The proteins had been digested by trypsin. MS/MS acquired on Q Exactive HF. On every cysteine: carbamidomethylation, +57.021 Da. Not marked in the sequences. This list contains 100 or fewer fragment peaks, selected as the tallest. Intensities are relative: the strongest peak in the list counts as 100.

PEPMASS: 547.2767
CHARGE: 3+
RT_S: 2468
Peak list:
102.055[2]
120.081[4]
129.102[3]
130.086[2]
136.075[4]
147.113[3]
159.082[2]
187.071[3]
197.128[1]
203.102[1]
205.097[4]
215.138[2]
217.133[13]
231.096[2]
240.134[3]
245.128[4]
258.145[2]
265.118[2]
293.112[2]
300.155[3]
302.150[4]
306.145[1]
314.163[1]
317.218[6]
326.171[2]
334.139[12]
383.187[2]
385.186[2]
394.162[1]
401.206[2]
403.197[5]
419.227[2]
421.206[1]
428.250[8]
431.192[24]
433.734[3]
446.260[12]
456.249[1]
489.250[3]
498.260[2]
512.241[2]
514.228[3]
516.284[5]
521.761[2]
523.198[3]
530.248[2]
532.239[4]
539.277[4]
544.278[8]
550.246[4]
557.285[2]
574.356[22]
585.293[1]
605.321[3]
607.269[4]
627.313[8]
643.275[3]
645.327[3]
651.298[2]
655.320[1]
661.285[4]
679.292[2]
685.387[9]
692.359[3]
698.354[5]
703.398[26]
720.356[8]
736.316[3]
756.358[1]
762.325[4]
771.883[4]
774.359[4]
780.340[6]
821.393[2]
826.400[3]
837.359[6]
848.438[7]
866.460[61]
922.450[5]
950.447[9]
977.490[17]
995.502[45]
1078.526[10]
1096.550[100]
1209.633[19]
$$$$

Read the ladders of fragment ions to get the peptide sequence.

From precursor m/z 547.2767 and charge 3+, the neutral mass comes to 1638.808 Da.

y-ion series, C-terminus onward, starting at 19.018 (water plus a proton):
y1 147.113: +128.095 = K
y3 317.218: +170.105 = possibly A + V, or G + L/I (order not shown)
y4 446.260: +129.042 = E
y5 574.356: +128.096 = K
y6 703.398: +129.042 = E
y7 866.460: +163.062 = Y
y8 995.502: +129.042 = E
y9 1096.550: +101.048 = T
y10 1209.633: +113.083 = L/I
The gap from the last y ion to the whole peptide (MH+) is 430.18, which corresponds to a stretch that the mass alone does not identify

b ions: N-terminus first, starting mass one proton (1.007):
b2 245.128: +244.121 = possibly F + P, or L/I + M (order not shown)
b3 302.150: +57.022 = G
b4 431.192: +129.042 = E
b5 544.278: +113.086 = L/I
b6 645.327: +101.049 = T
b7 774.359: +129.032 = E

Together the steps give (244.121 Da)GELTEYEKE(170.105 Da)K, with each open stretch written as its mass. I and L are not distinguished.

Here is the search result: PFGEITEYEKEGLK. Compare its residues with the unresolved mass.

244.121 = PF (calculated 244.121)
170.105 = GL (calculated 170.106)
Calculated mass 1638.814 Da; observed 1638.808 Da.

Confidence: 99%
Assignments: imm(E) = 102.055, imm(F) = 120.081, y1-18 = 129.102, y1-17 = 130.086, imm(Y) = 136.075, y1 = 147.113, int GE = 187.071, int IT-18 = 197.128, int TE-28 = 203.102, int FG = 205.097, int IT = 215.138, a2 = 217.133, int TE = 231.096, int EK-18 = 240.134, b2 = 245.128, int EK = 258.145, int EY-28 = 265.118, int EY = 293.112, int GEI = 300.155, b3 = 302.150, y3 = 317.218, int FGE = 334.139, int TEY = 394.162, int GEIT = 401.206, a4 = 403.197, int YEK = 421.206, y4-18 = 428.250, b4 = 431.192, y7^2 = 433.734, y4 = 446.260, y8-18^2 = 489.250, y8^2 = 498.260, a5 = 516.284, b5 = 544.278, int EYEK = 550.246, y5 = 574.356, y10^2 = 605.321, b6-18 = 627.313, b6 = 645.327, y6-18 = 685.387, y12^2 = 698.354, y6 = 703.398, b7-18 = 756.358, y13^2 = 771.883, b7 = 774.359, y7 = 866.460, y8-18 = 977.490, y8 = 995.502, y9 = 1096.550, y10 = 1209.633